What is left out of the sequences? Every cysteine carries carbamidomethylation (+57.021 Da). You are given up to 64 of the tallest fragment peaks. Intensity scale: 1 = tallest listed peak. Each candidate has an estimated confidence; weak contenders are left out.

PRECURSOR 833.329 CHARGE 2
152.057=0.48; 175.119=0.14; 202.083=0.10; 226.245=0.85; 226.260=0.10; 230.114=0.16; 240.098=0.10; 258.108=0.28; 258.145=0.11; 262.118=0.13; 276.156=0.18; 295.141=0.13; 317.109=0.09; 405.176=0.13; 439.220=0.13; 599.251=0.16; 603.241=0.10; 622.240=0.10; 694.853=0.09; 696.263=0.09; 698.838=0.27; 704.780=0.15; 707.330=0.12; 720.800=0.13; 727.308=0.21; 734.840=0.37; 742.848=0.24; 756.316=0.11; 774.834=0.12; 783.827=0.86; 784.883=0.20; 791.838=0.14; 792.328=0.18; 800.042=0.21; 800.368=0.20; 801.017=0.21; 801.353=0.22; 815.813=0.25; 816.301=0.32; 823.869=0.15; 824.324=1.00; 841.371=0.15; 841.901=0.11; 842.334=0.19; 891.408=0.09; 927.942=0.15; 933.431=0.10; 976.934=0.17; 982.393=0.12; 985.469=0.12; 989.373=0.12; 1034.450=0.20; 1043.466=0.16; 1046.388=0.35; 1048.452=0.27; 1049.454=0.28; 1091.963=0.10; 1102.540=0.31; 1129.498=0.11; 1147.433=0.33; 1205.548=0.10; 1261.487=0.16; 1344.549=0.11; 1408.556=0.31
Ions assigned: 230.114 is a2, 240.098 is b2-H2O, 258.108 is b2, 258.145 is y2-H2O, 276.156 is y2, 405.176 is b3, 439.220 is y3, 599.251 is y4, 603.241 is b5-NH3, 622.240 is y10-H2O^2, 696.263 is y11-NH3^2, 704.780 is y11^2, 727.308 is y5, 824.324 is b7, 842.334 is y6, 982.393 is y8-CH4SO, 989.373 is y7, 1046.388 is y8, 1147.433 is y9, 1261.487 is y10, 1344.549 is y11-CH4SO, 1408.556 is y11
Peptide call: QEFNTGM(ox)DQCYEK [99%]
Mods: oxidation on M7; Elemental formula: C68H100N18O27S2; Explained intensity: 34%; Measured neutral mass: 1664.643 Da; Order not shown by the fragments: Q1-E2, E12-K13

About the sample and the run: Taxonomy: Arabidopsis thaliana. Experimental condition: strain: Col-0; genotype: wild type; material: root; treatment: abscisic acid (ABA); dose: 50 µM; time: 0 min; extract: phosphopeptide enrichment (HAMMOC). Peptides were generated by digestion with trypsin. Mass spectrometer: Q Exactive. Fragmentation method: HCD.